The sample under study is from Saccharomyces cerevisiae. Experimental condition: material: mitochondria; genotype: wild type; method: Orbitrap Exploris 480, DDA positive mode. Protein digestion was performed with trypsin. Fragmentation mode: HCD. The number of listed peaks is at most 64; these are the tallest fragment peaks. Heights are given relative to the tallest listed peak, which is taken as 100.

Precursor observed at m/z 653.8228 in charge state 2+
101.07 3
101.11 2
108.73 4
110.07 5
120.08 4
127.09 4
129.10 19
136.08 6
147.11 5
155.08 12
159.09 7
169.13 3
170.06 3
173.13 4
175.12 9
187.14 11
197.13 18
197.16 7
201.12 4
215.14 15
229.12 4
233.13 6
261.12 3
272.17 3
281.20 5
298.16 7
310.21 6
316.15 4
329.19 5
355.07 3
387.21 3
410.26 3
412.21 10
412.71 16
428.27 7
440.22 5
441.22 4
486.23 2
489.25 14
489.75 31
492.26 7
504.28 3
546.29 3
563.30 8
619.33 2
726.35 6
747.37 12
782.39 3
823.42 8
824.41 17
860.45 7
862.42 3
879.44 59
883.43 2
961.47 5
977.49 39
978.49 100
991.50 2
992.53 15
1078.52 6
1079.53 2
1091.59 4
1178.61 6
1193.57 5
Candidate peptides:
#1 LDSMINELESR (highly likely)
Modified residues: none | Calculated monoisotopic mass: 1305.6235 Da | Precursor mass error: +5.8 ppm | Share of listed intensity explained: 9% | Source protein: CCR4-associated factor 4 (CAF4, P36130) | Residues: 189-199 | Protein's organism: Saccharomyces cerevisiae | Observed mass: 1305.631 Da | Order not shown by the fragments: N6-E7, L8-S10
What each peak is: y1 175.12, a2 201.12, b2 229.12, b3 316.15, y4 504.28, y6 747.37, y7 860.45, y8 991.50, y9 1078.52, y10 1193.57